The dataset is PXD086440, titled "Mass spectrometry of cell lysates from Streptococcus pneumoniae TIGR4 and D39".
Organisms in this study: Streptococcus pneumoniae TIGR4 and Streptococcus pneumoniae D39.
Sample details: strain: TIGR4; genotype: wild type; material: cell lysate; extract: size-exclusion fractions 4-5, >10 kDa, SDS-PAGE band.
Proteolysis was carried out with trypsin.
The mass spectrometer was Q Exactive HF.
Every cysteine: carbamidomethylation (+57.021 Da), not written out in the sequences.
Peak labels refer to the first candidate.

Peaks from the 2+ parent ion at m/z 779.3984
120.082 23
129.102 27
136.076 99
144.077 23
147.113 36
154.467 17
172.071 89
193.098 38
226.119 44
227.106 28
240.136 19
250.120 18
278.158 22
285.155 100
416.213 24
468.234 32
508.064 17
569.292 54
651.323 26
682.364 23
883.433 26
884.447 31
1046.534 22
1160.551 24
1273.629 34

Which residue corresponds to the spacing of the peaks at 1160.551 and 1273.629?
Measured gap 113.078 versus residue mass 113.084: a match to leucine or isoleucine (L/I).

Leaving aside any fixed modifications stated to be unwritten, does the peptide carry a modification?
No, none.

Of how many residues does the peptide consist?
A total of 14 residues.

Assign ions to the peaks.
mz,ion
147.113,y1
569.292,y5
682.364,y6
1160.551,y10
1273.629,y11
172.071,b2
285.155,b3
129.102,y1-H2O
144.077,a2
416.213,SNIT internal
136.076,Imm-Y

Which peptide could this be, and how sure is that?
NGILNYSNITSYAK
Posterior probability: 99%

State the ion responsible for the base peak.
m/z 285.155 is labelled b3, which refers to the first 3 residues (NGI), charge 1+.

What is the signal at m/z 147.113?
That's y1 at m/z 147.113, in other words the last residue (K), charge 1+.

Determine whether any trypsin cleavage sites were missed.
None present.